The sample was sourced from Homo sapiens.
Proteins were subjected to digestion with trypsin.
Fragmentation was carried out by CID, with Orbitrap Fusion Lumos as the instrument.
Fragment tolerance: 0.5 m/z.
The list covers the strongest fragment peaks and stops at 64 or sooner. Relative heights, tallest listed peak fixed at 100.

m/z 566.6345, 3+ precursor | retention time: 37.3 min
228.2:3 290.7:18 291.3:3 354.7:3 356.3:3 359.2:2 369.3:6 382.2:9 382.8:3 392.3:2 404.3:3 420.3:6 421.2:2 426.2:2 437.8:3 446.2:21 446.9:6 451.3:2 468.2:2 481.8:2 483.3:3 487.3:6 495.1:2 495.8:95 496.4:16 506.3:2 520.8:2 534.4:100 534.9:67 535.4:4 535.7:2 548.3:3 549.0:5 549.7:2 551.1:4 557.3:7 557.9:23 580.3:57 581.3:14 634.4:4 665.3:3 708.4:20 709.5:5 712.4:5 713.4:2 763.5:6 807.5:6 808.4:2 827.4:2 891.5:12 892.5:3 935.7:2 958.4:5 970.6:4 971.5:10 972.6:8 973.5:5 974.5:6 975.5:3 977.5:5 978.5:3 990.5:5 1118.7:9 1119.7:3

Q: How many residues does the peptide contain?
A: 13 residues long.

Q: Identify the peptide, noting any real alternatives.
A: (+304.21)-SNQEQVQPGGPPR (99%)

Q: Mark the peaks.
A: 495.8 b6^2, 580.3 y6, 446.2 b5^2, 708.4 y7, 290.7 y6^2, 581.3 y6 iso1, 891.5 b5, 1118.7 b7, 382.2 b4^2, 807.5 y8, 369.3 y3, 763.5 b4, 709.5 y7 iso1, 990.5 b6, 634.4 b3, 483.3 y5, 354.7 y7^2, 1119.7 b7 iso1, 404.3 y8^2, 892.5 b5 iso1, 808.4 y8 iso1, 426.2 y4, 935.7 y9, 506.3 b2, 392.3 b1

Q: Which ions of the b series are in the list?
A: b1, b2, b3, b4, b5, b6 and b7.

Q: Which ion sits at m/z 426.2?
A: m/z 426.2 = y4; the last 4 residues (GPPR), charge 1+.